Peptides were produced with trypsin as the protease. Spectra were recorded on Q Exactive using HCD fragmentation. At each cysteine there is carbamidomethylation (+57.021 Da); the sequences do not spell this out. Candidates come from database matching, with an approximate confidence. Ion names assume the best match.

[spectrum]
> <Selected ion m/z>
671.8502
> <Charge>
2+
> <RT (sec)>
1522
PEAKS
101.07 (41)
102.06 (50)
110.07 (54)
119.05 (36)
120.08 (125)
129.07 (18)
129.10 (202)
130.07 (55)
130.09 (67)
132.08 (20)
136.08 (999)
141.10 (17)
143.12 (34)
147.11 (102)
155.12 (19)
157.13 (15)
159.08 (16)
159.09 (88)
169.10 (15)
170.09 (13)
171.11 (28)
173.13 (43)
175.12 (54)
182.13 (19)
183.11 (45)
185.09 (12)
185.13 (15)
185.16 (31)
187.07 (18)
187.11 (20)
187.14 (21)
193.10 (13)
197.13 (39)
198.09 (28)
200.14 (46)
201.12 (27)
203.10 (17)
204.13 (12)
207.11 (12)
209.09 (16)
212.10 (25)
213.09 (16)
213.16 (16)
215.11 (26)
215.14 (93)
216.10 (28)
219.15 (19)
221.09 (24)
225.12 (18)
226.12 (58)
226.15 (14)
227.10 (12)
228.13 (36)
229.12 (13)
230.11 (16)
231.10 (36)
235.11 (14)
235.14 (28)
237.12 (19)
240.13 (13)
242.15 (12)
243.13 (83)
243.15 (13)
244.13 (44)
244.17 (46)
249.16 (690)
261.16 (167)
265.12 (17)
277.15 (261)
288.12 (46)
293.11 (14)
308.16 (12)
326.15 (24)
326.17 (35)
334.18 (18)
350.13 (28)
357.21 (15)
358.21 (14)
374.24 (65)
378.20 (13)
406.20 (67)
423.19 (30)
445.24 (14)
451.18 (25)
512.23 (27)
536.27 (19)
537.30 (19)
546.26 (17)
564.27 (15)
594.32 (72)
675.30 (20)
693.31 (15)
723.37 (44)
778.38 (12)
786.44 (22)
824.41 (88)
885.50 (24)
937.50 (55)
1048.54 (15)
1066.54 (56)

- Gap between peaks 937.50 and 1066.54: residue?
  Taking the difference yields 129.04, in agreement with glutamate (E), residue mass 129.04.

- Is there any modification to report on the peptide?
  The answer is no.

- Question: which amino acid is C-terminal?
  K (lysine).

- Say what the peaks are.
  102.06: imm. E, 129.10: y1-H2O, 130.09: y1-NH3, 136.08: imm. Y, 147.11: y1, 159.08: int. EG-CO, 187.07: int. EG, 187.14: int. LT-CO, 193.10: int. GY-CO, 197.13: int. LT-H2O, 200.14: int. IN-CO, 203.10: int. TE-CO, 213.09: int. TE-H2O, 215.14: int. LT, 221.09: int. GY, 225.12: int. LE-H2O, 228.13: int. IN, 231.10: int. TE, 243.13: int. LE, 243.15: y2-H2O, 244.13: y2-NH3, 249.16: a2, 261.16: y2, 277.15: b2, 288.12: int. TEG, 334.18: int. GYI, 350.13: int. EGY, 357.21: y3-NH3, 374.24: y3, 378.20: a3, 406.20: b3, 451.18: int. TEGY, 537.30: y4, 594.32: y5, 723.37: y6, 824.41: y7, 937.50: y8, 1048.54: y9-H2O, 1066.54: y9

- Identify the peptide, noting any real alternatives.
  YLELTEGYINK
Probability: 0.99